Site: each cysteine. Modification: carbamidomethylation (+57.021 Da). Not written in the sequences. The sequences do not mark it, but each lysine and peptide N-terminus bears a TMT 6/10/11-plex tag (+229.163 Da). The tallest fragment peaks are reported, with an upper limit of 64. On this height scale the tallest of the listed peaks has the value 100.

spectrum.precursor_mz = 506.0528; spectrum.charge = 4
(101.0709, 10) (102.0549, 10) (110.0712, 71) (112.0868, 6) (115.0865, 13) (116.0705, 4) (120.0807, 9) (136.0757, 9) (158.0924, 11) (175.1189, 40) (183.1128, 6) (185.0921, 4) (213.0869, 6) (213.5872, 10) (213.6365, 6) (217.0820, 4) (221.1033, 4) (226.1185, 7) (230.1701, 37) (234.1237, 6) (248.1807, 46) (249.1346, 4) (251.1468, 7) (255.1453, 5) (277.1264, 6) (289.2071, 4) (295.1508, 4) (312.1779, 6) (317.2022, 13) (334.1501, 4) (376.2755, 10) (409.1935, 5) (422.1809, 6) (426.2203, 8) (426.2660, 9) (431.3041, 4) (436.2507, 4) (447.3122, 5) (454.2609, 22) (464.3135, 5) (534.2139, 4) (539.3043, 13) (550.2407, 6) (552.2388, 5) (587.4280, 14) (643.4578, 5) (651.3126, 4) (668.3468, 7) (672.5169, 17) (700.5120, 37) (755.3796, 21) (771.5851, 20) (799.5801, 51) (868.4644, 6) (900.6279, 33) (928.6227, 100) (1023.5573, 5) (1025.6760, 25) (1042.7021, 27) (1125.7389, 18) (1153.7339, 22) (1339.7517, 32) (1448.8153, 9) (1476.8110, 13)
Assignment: KLVEPQISELNHR (confidence 0.99)
PTMs: only the fixed ones; Calculated mass: 2020.1835 Da; Precursor error: -0.7 ppm; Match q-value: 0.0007; Source protein: Dystrophin (DMD, P11532); Location: 1751-1763; Precursor neutral mass: 2020.182 Da
Assigned peaks: {"101.0709": "imm Q", "102.0549": "imm E", "110.0712": "imm H", "112.0868": "imm R-NH3", "158.0924": "y1-NH3", "175.1189": "y1", "217.0820": "SE internal", "226.1185": "PQ internal", "230.1701": "intact tag", "295.1508": "y2-NH3", "312.1779": "y2", "409.1935": "y3-NH3", "426.2203": "y3", "539.3043": "y4", "587.4280": "b1", "668.3468": "y5", "672.5169": "a2", "700.5120": "b2", "755.3796": "y6", "771.5851": "a3", "799.5801": "b3", "868.4644": "y7", "900.6279": "a4", "928.6227": "b4", "1025.6760": "b5", "1125.7389": "a6", "1153.7339": "b6"}

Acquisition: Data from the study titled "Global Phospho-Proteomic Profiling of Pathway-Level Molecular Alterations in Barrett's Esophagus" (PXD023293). The sample analysed here came from Homo sapiens. Conditions of this sample: material: esophageal biopsy; multiplexed: Barrett's esophagus, paired adjacent normal and non-Barrett's control biopsies. enzyme=trypsin. The instrument used was Q Exactive HF-X. The peak lists were processed by MaxQuant, which moves fragments of known charge to their 1+ m/z.